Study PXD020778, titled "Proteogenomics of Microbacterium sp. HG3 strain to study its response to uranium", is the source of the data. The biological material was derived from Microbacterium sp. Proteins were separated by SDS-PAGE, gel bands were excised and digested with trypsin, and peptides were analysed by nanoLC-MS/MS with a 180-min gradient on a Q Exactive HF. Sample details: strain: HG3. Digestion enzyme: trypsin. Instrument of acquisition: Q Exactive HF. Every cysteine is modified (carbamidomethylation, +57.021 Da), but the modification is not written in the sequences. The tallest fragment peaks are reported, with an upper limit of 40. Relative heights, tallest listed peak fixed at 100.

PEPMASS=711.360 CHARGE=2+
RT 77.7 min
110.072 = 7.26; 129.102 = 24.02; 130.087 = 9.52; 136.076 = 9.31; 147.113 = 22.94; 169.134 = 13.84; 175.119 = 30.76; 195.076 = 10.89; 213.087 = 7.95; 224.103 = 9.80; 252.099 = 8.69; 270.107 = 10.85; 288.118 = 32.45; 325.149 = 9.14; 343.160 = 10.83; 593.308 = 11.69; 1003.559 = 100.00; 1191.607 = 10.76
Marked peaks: 175.119 [y1], 593.308 [y5], 1003.559 [y9], 1191.607 [y11], 288.118 [b3], 213.087 [b2-H2O], 270.107 [b3-H2O]
Proposed peptide: ETGMPVTLGFVDR - very likely, 90%
Calculated mass: 1420.7021 Da | Cleavages seen: 5 of 12